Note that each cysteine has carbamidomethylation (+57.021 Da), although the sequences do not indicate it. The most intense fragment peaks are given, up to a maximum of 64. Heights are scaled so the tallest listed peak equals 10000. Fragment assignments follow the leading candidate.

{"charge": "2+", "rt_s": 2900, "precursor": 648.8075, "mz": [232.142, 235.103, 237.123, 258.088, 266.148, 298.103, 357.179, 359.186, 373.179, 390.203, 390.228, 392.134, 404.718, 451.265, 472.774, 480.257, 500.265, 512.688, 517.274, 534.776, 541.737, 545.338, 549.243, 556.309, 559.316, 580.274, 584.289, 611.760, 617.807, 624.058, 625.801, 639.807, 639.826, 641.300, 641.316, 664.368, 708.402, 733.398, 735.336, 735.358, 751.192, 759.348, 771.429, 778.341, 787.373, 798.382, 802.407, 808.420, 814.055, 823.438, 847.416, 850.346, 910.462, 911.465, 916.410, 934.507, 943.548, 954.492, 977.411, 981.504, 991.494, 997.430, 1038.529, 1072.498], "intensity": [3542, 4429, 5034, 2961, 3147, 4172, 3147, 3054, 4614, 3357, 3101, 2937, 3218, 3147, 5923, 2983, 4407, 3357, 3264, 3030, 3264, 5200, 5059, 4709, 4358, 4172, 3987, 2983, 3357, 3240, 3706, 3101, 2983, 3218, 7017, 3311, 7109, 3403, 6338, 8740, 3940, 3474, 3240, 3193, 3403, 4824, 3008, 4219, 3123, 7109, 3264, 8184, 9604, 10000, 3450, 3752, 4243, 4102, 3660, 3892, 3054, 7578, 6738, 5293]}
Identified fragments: 545.34 is y4, 708.40 is y5 +Y, 823.44 is y6 +D, 910.46 is y7 +S, 981.50 is y8 +A, 1038.53 is y9 +G, 584.29 is y10^2 +E, 298.10 is b3-18, 639.81 is parent-18^2, 911.47 is y7 iso1
Putative peptide: EEGASDYVLWK
ID confidence: firm
Modified residues: none | Molecular formula: C59H85N13O20 | Theoretical neutral mass: 1295.6034 Da | Matched intensity: 22% | Protein: Protein GPR108 (GPR108, Q9NPR9) | Protein positions: 389-399 | Organism: Homo sapiens | Order not shown by the fragments: V8-K11

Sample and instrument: The sample comes from Homo sapiens. Conditions of this sample: material: esophagogastric junction tissue. The proteins were cleaved with trypsin. Instrument of acquisition: autoflex.